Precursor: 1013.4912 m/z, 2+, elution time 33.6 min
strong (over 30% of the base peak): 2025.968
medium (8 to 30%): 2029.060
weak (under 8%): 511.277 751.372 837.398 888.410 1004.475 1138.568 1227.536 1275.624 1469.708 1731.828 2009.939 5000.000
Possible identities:
* FFYVGHHGEVNIDQAHR (0.90)
Mods: none; Elemental formula: C92H128N28O25; Monoisotopic mass: 2024.9605 Da; Matched intensity: 83%; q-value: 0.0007; Measured neutral mass: 2024.968 Da
Ions assigned:
511.277 → y4
888.410 → b7
1004.475 → precursor-18^2+
1138.568 → y10
1275.624 → y11
1469.708 → y13
1731.828 → y15
2025.968 → precursor

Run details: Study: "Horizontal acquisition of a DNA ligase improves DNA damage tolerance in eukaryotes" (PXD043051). Material from Adineta vaga was analysed. Conditions of this sample: material: whole animal soluble protein extract. The peptides result from digestion with trypsin. MS/MS acquired on timsTOF Pro.